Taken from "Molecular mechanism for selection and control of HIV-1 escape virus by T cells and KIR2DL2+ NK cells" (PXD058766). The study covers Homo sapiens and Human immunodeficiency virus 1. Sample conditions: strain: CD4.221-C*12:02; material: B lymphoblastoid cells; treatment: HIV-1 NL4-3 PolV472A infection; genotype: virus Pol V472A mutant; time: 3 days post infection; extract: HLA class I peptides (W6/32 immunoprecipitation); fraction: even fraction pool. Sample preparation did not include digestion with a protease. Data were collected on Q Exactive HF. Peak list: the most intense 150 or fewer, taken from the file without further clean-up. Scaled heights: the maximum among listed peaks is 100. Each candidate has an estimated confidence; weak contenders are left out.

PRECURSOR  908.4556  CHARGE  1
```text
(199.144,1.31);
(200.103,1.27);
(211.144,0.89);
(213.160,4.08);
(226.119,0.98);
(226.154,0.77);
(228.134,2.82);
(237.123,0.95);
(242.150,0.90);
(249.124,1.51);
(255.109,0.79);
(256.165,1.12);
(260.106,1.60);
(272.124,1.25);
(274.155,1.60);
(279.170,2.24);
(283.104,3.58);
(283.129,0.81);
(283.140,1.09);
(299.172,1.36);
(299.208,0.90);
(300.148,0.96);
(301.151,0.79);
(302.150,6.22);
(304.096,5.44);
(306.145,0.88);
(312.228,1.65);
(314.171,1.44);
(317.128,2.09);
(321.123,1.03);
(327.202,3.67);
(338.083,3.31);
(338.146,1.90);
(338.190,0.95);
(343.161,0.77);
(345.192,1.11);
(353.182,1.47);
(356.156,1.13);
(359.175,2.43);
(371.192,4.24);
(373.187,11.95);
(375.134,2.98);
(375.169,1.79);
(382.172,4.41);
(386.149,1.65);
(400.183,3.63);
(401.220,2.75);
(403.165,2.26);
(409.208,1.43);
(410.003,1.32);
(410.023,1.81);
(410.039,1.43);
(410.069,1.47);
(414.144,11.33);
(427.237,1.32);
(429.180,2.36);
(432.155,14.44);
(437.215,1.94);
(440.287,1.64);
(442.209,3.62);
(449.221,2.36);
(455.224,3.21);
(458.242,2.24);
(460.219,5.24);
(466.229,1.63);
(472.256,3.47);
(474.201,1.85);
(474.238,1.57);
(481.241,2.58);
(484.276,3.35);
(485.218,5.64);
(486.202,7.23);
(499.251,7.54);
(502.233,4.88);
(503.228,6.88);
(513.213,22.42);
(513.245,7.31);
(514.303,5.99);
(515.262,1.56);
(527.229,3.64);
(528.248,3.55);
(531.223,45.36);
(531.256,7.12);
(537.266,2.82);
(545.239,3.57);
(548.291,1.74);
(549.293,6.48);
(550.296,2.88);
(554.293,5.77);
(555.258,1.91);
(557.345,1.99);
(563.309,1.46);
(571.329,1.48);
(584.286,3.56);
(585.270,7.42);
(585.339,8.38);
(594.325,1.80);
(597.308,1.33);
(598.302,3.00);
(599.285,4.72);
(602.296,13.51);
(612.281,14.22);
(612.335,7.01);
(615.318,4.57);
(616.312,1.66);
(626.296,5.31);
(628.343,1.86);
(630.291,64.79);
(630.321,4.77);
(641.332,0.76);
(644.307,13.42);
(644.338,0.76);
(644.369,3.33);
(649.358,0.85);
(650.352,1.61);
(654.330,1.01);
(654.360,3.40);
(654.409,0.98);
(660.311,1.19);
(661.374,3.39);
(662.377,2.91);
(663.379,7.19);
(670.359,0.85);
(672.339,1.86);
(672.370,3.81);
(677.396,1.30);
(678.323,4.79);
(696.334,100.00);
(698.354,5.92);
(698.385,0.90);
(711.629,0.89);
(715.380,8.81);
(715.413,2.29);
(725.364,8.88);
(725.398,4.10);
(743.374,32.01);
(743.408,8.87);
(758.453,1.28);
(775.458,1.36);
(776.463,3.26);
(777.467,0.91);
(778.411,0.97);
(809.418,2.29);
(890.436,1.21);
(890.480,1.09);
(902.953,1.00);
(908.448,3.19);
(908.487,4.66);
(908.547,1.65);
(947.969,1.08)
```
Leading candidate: GAMGDVVIF, confident, 99%
Error: +1.1 ppm | Intensity explained: 37% | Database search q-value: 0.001 | Protein match: Protein TASOR (TASOR, Q9UK61) | Neutral mass: 907.448 Da | Order taken from the database: G1-M3
Fragment ions:
y2 279.170
y6 649.358
b3 260.106
b4 317.128
b5 432.155
b6 531.223
b7 630.291
b8 743.374
b5-H2O 414.144
b6-H2O 513.213
b7-H2O 612.281
b8-H2O 725.364
a6 503.228
a7 602.296
a8 715.380
prec-H2O 890.436
prec 908.448
int GDV 272.124
int MGD 304.096
int VVI 312.228
int DVV 314.171
int GDVV 371.192
int AMGD 375.134
int MGDV 403.165